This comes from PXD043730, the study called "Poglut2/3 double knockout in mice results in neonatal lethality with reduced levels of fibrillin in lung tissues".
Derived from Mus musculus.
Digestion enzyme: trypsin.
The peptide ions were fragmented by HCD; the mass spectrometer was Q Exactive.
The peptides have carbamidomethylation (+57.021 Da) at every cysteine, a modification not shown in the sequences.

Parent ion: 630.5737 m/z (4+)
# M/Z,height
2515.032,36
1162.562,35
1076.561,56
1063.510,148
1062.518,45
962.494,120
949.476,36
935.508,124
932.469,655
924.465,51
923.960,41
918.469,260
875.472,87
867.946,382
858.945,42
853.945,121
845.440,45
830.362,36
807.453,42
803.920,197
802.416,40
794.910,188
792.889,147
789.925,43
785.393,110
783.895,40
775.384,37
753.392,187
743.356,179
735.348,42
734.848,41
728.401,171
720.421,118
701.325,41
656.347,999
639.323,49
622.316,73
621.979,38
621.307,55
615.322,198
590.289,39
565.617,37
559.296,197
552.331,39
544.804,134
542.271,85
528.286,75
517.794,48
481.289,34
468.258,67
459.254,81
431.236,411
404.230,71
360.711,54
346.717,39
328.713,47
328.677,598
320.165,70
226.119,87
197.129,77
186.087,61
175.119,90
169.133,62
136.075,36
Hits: {"GGPLRAPASQVGREETQEPQGAQR": "almost certain"}
Modified residues: none
Intensity explained: 77%
Bonds covered: 14 of 23
Order not fixed by the main ion series: P3-R5, P7-A8, G12-E15, G21-Q23
Assigned peaks:
175.119  y1
186.087  internal QG
226.119  internal PQ
320.165  y6-NH3(2+)
328.677  y6(2+)
360.711  b8(2+)
404.230  b9(2+)
431.236  y4
459.254  b10-H2O(2+)
468.258  b10(2+)
481.289  b5
517.794  b11(2+)
542.271  y5-NH3
552.331  b6
559.296  y5
621.979  b18(3+)
622.316  b18(3+) iso1
639.323  y6-NH3
656.347  y6
720.421  b8
734.848  y13-NH3(2+)
735.348  y13-NH3(2+) iso1
743.356  y13(2+)
753.392  b15(2+)
783.895  y14-H2O(2+)
785.393  y7
792.889  y14(2+)
794.910  b16-H2O(2+)
802.416  y22(3+)
803.920  b16(2+)
807.453  b9
858.945  b17-H2O(2+)
867.946  b17(2+)
918.469  b10-NH3
923.960  b18-NH3(2+)
924.465  b18-NH3(2+) iso1
932.469  b18(2+)
935.508  b10